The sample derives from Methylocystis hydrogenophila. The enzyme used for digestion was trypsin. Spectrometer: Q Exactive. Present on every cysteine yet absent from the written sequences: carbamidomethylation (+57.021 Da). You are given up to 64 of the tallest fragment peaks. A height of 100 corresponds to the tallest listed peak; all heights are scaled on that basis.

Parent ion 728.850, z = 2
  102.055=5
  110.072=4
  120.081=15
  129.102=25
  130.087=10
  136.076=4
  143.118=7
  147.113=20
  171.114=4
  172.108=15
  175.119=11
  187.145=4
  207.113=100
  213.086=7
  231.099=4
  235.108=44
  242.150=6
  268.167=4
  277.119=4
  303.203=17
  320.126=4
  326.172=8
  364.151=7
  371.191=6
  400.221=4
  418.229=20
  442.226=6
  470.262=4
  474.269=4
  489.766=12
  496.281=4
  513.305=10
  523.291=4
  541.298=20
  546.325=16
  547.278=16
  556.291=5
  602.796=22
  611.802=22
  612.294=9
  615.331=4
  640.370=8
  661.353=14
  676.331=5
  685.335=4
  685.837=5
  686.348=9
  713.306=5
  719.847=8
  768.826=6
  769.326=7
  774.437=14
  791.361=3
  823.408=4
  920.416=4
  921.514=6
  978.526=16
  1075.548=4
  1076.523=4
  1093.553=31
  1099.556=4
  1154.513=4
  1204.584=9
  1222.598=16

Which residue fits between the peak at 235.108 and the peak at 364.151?
The step is 129.043; glutamate (E) has residue mass 129.043 and matches it.

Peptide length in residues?
Peptide length = 13 residues.

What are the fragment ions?
m/z 147.113: y1 +K
m/z 303.203: y3 +GV
m/z 418.229: y4 +D
m/z 546.325: y5 +K
m/z 661.353: y6 +D
m/z 774.437: y7 +I
m/z 978.526: y9 +GF
m/z 489.766: y9++
m/z 1093.553: y10 +D
m/z 547.278: y10++
m/z 1222.598: y11 +E
m/z 611.802: y11++
m/z 685.335: y12++ +F
m/z 235.108: b2 +SF
m/z 364.151: b3 +E
m/z 129.102: y1-H2O
m/z 130.087: y1-NH3
m/z 400.221: y4-H2O
m/z 1075.548: y10-H2O
m/z 1076.523: y10-NH3
m/z 1204.584: y11-H2O
m/z 602.796: y11-H2O++
m/z 676.331: y12-H2O++
m/z 207.113: a2
m/z 719.847: precursor-H2O++
m/z 277.119: internal FE
m/z 320.126: internal DGF
m/z 102.055: immonium E
m/z 120.081: immonium F
m/z 685.837: y12++ iso1

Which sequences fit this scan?
* SFEDGFIDKDGVK (prob. 0.99)

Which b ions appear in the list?
b2 and b3.

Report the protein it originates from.
K(+)-insensitive pyrophosphate-energized proton pump (hppA, A0A9W6LRV1, Methylocystis echinoides), residues 667 to 679; it is shared, with other genes numbering 1.

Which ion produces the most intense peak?
m/z 207.113 is a2: the first 2 residues (SF), charge 1+, minus CO.